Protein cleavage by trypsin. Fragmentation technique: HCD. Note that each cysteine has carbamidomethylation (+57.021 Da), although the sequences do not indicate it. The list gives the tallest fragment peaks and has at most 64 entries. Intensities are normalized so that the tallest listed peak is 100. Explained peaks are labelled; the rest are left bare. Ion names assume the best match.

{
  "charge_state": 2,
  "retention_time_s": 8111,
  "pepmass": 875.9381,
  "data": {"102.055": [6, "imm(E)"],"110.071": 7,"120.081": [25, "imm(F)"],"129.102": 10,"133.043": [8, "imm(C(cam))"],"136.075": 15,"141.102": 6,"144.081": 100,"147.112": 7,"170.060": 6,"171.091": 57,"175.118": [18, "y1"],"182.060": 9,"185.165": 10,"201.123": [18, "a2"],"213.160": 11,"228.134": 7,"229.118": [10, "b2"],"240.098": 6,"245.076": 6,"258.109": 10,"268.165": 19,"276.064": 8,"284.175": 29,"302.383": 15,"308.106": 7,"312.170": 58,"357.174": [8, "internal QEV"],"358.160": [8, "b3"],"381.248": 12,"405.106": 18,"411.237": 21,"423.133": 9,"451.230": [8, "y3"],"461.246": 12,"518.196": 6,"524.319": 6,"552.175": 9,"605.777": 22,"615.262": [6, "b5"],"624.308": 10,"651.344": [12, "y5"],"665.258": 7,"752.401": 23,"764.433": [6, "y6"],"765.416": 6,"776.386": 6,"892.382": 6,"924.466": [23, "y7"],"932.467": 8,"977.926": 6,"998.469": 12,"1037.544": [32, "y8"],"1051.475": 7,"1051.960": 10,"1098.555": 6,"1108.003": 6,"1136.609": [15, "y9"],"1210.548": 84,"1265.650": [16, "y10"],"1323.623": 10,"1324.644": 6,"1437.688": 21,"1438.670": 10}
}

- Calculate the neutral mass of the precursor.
  Applying (m/z − 1.00728) × 2 yields 1749.862 Da.

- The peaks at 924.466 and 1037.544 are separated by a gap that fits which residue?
  Observed 113.078, residue mass 113.084, matched to leucine or isoleucine (L/I).

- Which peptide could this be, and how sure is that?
  DLEQEVLCITVFER [99%]

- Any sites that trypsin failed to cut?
  No, none.

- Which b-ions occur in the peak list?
  b2, b3 and b5.

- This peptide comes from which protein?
  Intersectin-1 (Itsn1, Q9Z0R4, Mus musculus), residues 1646 to 1659 (shared; other genes: 1).

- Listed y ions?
  y1, y3, y5, y6, y7, y8, y9 and y10.